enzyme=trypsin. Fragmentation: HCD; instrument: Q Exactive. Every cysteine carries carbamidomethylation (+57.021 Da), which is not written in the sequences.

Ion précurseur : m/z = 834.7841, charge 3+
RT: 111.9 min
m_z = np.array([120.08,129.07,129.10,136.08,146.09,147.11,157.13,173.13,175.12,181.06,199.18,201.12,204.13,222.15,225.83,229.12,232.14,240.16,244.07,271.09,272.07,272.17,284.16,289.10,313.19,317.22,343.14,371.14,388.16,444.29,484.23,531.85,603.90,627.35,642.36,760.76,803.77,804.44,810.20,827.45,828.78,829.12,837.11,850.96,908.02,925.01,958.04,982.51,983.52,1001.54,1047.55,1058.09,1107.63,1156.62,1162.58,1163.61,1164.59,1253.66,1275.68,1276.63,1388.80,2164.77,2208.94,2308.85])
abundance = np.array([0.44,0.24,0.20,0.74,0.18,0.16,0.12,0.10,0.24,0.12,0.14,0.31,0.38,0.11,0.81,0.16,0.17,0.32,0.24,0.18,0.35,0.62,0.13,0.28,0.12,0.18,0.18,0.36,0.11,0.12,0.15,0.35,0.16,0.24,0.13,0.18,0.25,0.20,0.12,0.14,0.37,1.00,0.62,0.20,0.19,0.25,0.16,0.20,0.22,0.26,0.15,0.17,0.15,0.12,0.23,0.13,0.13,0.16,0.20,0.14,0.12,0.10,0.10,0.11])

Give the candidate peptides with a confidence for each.
QCVLSTLAQLLLDKDCTVLVGR - almost certain

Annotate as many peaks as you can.
175.12 -> y1, 232.14 -> y2, 444.29 -> y4, 804.44 -> y7, 1047.55 -> y9, 1162.58 -> y10, 1275.68 -> y11, 850.96 -> y15++, 958.04 -> y17++, 1001.54 -> y18++, 1058.09 -> y19++, 1107.63 -> y20++, 289.10 -> b2, 388.16 -> b3, 271.09 -> b2-H2O, 272.07 -> b2-NH3, 371.14 -> b3-NH3, 484.23 -> b4-NH3, 828.78 -> parent-H2O+++, 829.12 -> parent-NH3+++, 313.19 -> int(LAQ)

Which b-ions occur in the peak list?
b2 and b3.